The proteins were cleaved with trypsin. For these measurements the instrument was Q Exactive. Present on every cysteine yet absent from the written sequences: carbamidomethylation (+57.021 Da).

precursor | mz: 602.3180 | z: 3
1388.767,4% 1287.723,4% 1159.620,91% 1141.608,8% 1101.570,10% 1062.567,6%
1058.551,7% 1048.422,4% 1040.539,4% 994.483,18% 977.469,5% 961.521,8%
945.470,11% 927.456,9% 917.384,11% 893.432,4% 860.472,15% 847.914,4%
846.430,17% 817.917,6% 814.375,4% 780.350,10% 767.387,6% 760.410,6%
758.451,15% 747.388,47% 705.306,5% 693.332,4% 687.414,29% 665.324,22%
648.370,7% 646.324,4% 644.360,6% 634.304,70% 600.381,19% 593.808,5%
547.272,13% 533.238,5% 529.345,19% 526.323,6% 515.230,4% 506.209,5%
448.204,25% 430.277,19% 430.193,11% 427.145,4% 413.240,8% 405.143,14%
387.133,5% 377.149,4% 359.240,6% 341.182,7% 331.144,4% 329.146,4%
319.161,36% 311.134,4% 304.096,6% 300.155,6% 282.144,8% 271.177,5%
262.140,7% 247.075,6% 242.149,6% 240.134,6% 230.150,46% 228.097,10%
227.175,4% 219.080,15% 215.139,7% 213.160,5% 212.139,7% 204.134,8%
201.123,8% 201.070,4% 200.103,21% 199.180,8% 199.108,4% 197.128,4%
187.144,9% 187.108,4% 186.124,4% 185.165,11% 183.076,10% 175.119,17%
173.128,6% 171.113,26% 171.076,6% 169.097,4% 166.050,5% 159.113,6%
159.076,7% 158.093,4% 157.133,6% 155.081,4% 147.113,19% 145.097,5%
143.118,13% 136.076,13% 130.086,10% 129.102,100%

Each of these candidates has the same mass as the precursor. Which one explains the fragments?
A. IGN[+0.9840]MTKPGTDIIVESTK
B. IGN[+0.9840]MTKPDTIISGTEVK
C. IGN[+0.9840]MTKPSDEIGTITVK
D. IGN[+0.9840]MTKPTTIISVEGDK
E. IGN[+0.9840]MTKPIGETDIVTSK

D. b and y ions with a match: 11 for A, 11 for B, 11 for C, 21 for D and 11 for E.

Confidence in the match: confident, 99%
Peaks accounted for: 129.102 = y1-H2O | 1159.620 = y11 | 634.304 = y6 | 747.388 = y7 | 230.150 = internal TK | 319.161 = y3 | 171.113 = b2 | 448.204 = y4 | 147.113 = y1 | 846.430 = y16 2+ | 219.080 = internal N[+0.9840]M-CO | 860.472 = y8 | 405.143 = internal GN[+0.9840]MT | 547.272 = y5 | 143.118 = a2 | 945.470 = b9 | 430.193 = y4-H2O | 130.086 = y1-NH3 | 187.144 = internal TI-CO | 927.456 = b9-H2O | 1141.608 = y11-H2O | 413.240 = internal PTTI | 961.521 = y9 | 199.180 = internal II-CO | 282.144 = internal PTT-H2O | 201.123 = internal IS | 212.139 = internal TK-H2O | 262.140 = y2 | 215.139 = internal TI | 1058.551 = b10 | 526.323 = internal PTTII | 1062.567 = y10 | 173.128 = internal IS-CO | 300.155 = internal PTT | 159.113 = internal SV-CO | 247.075 = internal N[+0.9840]M | 760.410 = y14 2+ | 644.360 = y12 2+ | 817.917 = y15 2+ | 304.096 = internal GN[+0.9840]M | 199.108 = internal PT | 187.108 = internal SV | 646.324 = b6 | 1040.539 = b10-H2O | 227.175 = internal II | 197.128 = internal TI-H2O | 1388.767 = y13 | 169.097 = internal SV-H2O | 1287.723 = y12